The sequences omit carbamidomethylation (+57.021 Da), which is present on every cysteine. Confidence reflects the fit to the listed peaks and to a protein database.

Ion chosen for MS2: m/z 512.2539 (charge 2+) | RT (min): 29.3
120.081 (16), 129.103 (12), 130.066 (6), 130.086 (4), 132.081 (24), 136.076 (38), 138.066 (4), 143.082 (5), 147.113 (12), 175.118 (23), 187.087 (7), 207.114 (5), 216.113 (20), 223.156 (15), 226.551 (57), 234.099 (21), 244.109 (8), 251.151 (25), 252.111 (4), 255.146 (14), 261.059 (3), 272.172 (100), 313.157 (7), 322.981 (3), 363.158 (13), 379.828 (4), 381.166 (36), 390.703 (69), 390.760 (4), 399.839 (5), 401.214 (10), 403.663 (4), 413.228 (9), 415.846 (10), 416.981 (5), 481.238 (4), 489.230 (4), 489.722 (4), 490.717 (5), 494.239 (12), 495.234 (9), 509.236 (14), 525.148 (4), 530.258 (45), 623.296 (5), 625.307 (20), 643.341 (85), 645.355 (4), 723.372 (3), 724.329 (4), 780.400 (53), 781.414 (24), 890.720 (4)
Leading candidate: GWHLEEPR
Match confidence: 99%
Modified residues: none; Theoretical neutral mass: 1022.4934 Da; Mass error: -0.1 ppm; Bonds covered: 6 of 7; Stretches of unproven order: G1-W2
Peak labels: 175.118: y1, 216.113: a2, 223.156: int(HL-CO), 244.109: b2, 251.151: int(HL), 255.146: y2-NH3, 272.172: y2, 363.158: b3-H2O, 381.166: b3, 390.703: y6^2, 401.214: y3, 509.236: int(HLEE), 530.258: y4, 623.296: b5, 643.341: y5, 780.400: y6

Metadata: The analysed material came from Fomitopsis pinicola. Proteins were subjected to digestion with trypsin. Run on Orbitrap Exploris 480.